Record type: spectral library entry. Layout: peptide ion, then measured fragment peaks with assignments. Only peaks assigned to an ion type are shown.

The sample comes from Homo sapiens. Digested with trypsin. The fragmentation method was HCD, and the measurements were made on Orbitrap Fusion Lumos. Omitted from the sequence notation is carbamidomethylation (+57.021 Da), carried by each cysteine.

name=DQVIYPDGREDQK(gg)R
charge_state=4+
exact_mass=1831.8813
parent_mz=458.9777
MZ,INTENSITY,Annotation
175.119,22,y1
185.164,19,VI-28 internal
213.158,11,VI internal
227.066,13,b2-17
244.093,72,b2
326.137,11,b3-17
343.162,44,b3
405.535,41,y9^3
473.250,12,y6^2
492.759,12,y7-18^2
501.759,81,y7^2
545.318,25,y3
550.763,13,y8-17^2
551.264,15,y8-17^2 iso1
559.272,59,y8^2
607.799,100,y9^2
P(correct): 0.99

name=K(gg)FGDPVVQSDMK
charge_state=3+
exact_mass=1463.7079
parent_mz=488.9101
MZ,INTENSITY,Annotation
129.102,15,y1-18
147.113,16,y1
228.135,11,VQ internal
278.154,42,y2
390.213,8,b2
393.179,12,y3
430.194,8,VQSD internal
480.214,48,y4
544.253,47,b4-18
562.264,75,b4
590.265,21,y5-18
591.248,38,y5-17
608.274,44,y5
659.318,65,b5
707.340,100,y6
758.383,59,b6
857.455,7,b7
858.453,8,b7 iso1
P(correct): 0.99

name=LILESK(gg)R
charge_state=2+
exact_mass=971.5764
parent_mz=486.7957
MZ,INTENSITY,Annotation
175.119,5,y1
199.180,58,a2
215.139,2,LE-28 internal
227.175,23,b2
243.133,4,LE internal
340.259,2,b3
373.712,4,y5^2
417.254,2,y2
504.289,16,y3
615.320,3,y4-18
633.332,30,y4
729.389,4,y5-17
746.414,100,y5
859.497,8,y6
P(correct): 0.99